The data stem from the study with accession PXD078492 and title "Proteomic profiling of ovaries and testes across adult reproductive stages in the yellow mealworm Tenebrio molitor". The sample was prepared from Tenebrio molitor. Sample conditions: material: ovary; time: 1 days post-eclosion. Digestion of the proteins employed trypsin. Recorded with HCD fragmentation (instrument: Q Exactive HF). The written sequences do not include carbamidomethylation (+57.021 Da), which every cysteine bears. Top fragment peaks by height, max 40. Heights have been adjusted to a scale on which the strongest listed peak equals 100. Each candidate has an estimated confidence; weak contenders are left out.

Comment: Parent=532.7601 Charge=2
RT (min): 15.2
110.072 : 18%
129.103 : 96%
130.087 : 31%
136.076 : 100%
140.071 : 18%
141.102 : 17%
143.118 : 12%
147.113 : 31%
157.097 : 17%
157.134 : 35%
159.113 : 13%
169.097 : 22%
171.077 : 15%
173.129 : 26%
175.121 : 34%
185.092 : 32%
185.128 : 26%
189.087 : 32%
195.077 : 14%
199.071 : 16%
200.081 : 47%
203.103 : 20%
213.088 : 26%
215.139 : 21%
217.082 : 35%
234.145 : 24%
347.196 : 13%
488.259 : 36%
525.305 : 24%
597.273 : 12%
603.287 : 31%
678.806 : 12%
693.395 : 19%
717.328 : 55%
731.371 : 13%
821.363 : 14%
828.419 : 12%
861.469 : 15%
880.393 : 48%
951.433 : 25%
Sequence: LAYNDANQR (confident)
Modified residues: none; Chemical formula: C44H69N15O16; Calculated monoisotopic mass: 1063.5047 Da; Precursor error: +0.9 ppm; Matched intensity: 35%; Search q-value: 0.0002
Peak assignments:
* 136.076 = immonium Y
* 717.328 = y6+
* 880.393 = y7+
* 488.259 = y4+
* 157.134 = a2+
* 175.121 = y1+
* 603.287 = y5+
* 185.128 = b2+
* 951.433 = y8+